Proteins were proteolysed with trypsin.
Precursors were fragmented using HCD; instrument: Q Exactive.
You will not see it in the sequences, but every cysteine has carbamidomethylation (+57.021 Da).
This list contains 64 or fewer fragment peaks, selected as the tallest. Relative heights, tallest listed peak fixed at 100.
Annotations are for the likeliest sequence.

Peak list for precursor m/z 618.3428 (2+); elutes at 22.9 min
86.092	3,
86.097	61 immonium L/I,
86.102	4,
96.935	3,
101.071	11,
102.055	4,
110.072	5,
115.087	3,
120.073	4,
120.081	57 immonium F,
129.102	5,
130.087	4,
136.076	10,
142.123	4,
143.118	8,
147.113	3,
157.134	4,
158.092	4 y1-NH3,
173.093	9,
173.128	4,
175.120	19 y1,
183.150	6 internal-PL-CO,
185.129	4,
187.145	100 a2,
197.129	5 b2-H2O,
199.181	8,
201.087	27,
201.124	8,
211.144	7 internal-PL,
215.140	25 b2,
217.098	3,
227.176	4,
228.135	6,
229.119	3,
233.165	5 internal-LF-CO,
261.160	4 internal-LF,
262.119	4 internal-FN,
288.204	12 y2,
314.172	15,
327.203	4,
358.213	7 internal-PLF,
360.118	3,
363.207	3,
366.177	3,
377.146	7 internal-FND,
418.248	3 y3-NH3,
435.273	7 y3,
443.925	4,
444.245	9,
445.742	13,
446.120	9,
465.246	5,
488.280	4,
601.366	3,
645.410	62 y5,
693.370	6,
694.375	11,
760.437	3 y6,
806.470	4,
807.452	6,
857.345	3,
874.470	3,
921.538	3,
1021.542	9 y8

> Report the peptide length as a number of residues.
Residue count: 10.

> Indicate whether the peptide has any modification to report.
No, none.

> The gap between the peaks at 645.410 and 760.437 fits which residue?
The observed gap, 115.027, agrees with the residue mass of aspartate (D), 115.027.

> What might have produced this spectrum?
TLFNDPLFIR
Estimated confidence: confident, 99%